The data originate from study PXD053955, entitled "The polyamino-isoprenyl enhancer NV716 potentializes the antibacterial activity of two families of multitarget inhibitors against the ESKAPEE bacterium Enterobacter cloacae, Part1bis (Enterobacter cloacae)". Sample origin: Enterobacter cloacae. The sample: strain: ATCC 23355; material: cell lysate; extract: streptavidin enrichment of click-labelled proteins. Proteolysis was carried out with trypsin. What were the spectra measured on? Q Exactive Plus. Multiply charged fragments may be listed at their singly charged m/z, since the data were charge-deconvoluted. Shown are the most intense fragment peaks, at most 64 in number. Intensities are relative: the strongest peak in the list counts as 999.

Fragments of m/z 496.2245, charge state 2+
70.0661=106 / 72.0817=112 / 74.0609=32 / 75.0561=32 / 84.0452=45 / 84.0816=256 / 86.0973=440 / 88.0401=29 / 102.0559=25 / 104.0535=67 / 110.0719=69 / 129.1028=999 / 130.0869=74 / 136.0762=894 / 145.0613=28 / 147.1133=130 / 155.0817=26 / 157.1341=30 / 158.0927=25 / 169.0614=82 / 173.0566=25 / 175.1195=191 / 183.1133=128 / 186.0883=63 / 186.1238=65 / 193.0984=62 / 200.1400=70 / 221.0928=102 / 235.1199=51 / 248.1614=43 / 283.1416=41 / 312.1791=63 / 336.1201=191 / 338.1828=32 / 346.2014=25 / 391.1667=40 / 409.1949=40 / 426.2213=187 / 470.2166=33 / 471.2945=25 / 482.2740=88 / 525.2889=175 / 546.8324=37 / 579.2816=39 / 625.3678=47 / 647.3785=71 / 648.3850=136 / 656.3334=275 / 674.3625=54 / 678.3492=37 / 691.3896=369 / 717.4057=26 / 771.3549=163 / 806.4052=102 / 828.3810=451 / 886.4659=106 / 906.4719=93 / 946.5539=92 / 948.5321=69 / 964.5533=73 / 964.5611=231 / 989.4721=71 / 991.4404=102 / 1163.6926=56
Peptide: YGDMVNHR
Match probability: 99%
Molecular formula: C41H62N14O13S
Monoisotopic mass: 990.4341 Da
Precursor mass error: +0.3 ppm
Cleavages seen: 7 of 7
Assigned peaks: 72.0817: immonium V; 88.0401: immonium D; 104.0535: immonium M; 110.0719: immonium H; 136.0762: immonium Y; 158.0927: y1-NH3; 175.1195: y1; 193.0984: a2; 221.0928: b2; 312.1791: y2; 336.1201: b3; 409.1949: y3-NH3; 426.2213: y3; 525.2889: y4; 656.3334: y5; 771.3549: y6; 828.3810: y7; 991.4404: p